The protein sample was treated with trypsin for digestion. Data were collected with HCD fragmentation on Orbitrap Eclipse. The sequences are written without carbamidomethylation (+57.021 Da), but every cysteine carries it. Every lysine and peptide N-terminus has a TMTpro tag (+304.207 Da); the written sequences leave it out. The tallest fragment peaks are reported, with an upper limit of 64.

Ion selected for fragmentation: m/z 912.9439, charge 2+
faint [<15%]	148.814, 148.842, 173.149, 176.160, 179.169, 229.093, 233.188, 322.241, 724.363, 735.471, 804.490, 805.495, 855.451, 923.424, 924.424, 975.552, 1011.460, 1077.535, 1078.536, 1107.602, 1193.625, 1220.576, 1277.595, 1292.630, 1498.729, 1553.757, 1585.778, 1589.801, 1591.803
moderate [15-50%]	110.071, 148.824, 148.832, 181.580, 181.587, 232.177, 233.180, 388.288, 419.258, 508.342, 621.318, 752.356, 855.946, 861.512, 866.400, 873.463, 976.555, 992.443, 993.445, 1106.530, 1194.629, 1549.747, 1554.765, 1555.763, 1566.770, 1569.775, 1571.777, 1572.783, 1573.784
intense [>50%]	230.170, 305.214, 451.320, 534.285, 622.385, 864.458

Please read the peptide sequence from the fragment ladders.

Precursor (2+) at m/z 912.9439: neutral mass 1823.873 Da.

y ions read from the C-terminal end; the starting point is water plus a proton (19.018):
y1 451.320: +432.302 = K(+304.21)
y2 508.342: +57.022 = G
y3 622.385: +114.043 = N
y4 735.471: +113.086 = L/I
Beyond the last y ion, up to the whole peptide (MH+): 1089.41 = a stretch that the mass alone does not identify

b series, N-terminal end first, starting from the mass of a proton (1.007):
b1 419.258: +418.251 = N with the terminal +304.21
b2 534.285: +115.027 = D
b3 621.318: +87.033 = S
b4 752.356: +131.038 = M
b5 866.400: +114.044 = N
b6 923.424: +57.024 = G

b 923.424 plus y 735.471 differs from the neutral mass plus two protons by 166.99 = S(+79.97)

The sequence assigned to this spectrum is NDSMNGS(+79.97)INGK, and its computed mass is 1823.873 Da. The masses do not tell L from I, so that choice is not read from the ladders.

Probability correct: 0.99
Fragment assignments: 534.285 b2; 305.214 intact tag; 451.320 y1; 622.385 y3; 508.342 y2; 419.258 b1; 621.318 b3; 993.445 b7-98+i; 992.443 b7-98; 752.356 b4; 866.400 b5; 861.512 y6-98; 804.490 y5-98; 735.471 y4; 724.363 a4; 1193.625 y9-98; 923.424 b6; 975.552 y7-98